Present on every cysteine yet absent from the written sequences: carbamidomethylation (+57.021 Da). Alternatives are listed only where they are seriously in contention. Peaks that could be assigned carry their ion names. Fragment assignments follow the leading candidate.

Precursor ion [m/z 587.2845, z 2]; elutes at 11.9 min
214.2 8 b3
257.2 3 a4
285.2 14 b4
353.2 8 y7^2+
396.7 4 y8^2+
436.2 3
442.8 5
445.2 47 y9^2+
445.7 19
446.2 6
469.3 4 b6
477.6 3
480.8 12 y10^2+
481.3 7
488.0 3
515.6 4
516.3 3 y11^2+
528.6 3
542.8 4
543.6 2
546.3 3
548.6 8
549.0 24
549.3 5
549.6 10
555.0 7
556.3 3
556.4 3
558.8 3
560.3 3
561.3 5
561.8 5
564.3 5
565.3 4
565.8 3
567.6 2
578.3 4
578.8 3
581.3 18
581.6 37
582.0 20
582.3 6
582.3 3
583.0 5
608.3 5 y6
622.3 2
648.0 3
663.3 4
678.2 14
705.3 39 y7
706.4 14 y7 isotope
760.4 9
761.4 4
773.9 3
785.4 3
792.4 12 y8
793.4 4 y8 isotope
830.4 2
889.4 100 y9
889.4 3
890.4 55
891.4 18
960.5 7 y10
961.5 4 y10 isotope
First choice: AAAAPSPGSARSM
Confidence: 99%
Chemical formula: C47H80N16O17S; Theoretical neutral mass: 1172.5608 Da; Mass error: -5.4 ppm; Intensity explained: 44%; Cleavages seen: 6 of 12; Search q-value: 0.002; Protein: Cdc42 effector protein 4 (CDC42EP4, Q9H3Q1); Residues: 287-299; Organism: Homo sapiens; Specificity: one end was not made by the enzyme

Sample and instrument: Organism(s): Homo sapiens. Proteogenomic atlas of the healthy human neural retina, combining long-read RNA sequencing, whole-genome sequencing and shotgun proteomics to find novel transcript and protein isoforms. Neural retina from three donors without visual impairment was digested with several proteases to maximise coverage and searched against a custom database of predicted novel open reading frames. Experimental condition: material: neural retina; clinical group: healthy (no visual impairment). Digestion of the proteins employed chymotrypsin. Mass spectrometer: timsTOF Pro 2. Fragments were measured at unit resolution, so match them within 0.5 m/z.